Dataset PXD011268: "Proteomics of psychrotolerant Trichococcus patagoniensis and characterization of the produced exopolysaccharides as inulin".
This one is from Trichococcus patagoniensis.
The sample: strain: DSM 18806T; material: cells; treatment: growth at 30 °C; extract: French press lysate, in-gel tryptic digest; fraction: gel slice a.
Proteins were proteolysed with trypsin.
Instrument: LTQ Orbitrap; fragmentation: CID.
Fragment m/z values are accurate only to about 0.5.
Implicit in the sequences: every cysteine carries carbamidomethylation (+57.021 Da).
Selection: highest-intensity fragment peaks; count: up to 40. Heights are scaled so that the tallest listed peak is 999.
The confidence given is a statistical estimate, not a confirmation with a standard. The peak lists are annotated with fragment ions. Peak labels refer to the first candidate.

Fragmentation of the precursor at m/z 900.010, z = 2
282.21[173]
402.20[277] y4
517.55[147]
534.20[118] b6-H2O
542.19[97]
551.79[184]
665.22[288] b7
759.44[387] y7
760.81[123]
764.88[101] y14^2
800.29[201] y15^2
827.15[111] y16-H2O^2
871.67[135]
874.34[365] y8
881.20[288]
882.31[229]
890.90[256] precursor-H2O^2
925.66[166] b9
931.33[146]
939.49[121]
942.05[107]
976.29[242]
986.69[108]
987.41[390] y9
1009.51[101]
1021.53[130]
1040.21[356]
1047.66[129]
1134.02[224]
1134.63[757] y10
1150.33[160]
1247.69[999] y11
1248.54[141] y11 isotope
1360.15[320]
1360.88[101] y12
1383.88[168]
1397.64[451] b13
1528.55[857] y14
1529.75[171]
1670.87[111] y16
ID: KAAPAIIFIDEIDAVGR
Match probability: 99%
Alternative assignments: -
Modifications: none; Calculated monoisotopic mass: 1797.9989 Da; Backbone bonds with an ion: 10 of 16; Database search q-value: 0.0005; Protein's organism: Trichococcus patagoniensis; Order not shown by the fragments: P4-A5, E11-D13, A14-R17